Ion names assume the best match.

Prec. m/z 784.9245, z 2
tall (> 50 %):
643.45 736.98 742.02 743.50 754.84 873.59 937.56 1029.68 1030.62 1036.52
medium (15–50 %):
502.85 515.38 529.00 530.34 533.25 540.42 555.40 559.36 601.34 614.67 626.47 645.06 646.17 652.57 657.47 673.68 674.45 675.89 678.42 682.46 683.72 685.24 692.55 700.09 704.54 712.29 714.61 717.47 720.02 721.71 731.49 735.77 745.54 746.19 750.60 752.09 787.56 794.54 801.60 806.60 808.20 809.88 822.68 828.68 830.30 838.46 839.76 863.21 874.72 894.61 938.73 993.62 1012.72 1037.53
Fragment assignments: 643.45 -> y5, 873.59 -> y7 +DD, 1029.68 -> y9 +GV, 735.77 -> y13++, 540.42 -> b5, 626.47 -> y5-NH3, 1030.62 -> y9 iso1
Call: VAQQLGVDDPSK[Carbamyl]IR, 25%
Observed mass: 1567.834 Da

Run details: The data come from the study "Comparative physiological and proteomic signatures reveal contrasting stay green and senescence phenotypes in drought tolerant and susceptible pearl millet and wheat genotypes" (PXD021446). The study's record names Triticum aestivum and [Pennisetum] glaucum subsp. monodii. Comparative physiological and proteomic study of drought stress responses in drought-tolerant and susceptible genotypes of pearl millet (843-22B, ICTP8203) and wheat (White Fife, TRI 5630). Roots, leaves and seeds were collected from well-watered control and drought-stressed plants with four biological replicates per condition to define stay-green and senescence proteome signatures. Recorded for this sample: extract: total protein, SDS-PAGE pre-fractionated, in-gel tryptic digest. Digestion of the proteins employed trypsin. Spectra were recorded on LTQ Orbitrap Elite using CID fragmentation. Expect fragment mass errors of up to 0.5 m/z.